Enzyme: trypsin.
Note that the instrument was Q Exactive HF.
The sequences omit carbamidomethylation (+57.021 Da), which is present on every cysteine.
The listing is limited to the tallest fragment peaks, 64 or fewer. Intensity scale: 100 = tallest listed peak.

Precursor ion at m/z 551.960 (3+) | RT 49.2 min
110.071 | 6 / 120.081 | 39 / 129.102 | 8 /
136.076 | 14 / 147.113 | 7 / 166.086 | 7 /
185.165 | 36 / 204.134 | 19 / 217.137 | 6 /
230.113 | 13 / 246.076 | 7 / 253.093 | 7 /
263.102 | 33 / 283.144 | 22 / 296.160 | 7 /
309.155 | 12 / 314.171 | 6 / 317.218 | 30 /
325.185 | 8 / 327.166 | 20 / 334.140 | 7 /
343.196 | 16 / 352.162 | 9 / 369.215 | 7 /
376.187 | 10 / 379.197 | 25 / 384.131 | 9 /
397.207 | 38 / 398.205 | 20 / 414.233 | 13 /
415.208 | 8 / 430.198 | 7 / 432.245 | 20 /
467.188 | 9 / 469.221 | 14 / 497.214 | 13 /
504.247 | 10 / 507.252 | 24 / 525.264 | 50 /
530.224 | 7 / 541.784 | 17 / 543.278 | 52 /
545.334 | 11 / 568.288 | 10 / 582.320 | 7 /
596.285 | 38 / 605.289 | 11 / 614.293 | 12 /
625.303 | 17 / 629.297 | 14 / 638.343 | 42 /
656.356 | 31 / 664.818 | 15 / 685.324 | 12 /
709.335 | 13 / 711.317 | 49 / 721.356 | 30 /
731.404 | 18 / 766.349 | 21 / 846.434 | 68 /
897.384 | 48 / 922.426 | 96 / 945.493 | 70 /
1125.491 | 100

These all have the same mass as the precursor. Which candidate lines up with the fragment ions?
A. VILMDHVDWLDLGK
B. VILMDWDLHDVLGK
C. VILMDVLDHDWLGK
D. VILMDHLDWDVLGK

A, sequence VILMDHVDWLDLGK. b and y ions matched in the spectrum: 11 for A, 6 for B, 6 for C and 7 for D.

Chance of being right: 99%
Peak annotations: 110.07 -> H immonium, 129.10 -> y1-18, 147.11 -> y1, 185.17 -> a2, 204.13 -> y2, 317.22 -> y3, 352.16 -> internal DHV, 384.13 -> internal MDH, 414.23 -> y4-18, 415.21 -> y7-17^2, 432.25 -> y4, 467.19 -> internal DHVD, 497.21 -> internal LMDH, 530.22 -> internal DWLD, 541.78 -> y9^2, 545.33 -> y5, 664.82 -> y11^2, 721.36 -> y12^2, 731.40 -> y6, 846.43 -> y7, 945.49 -> y8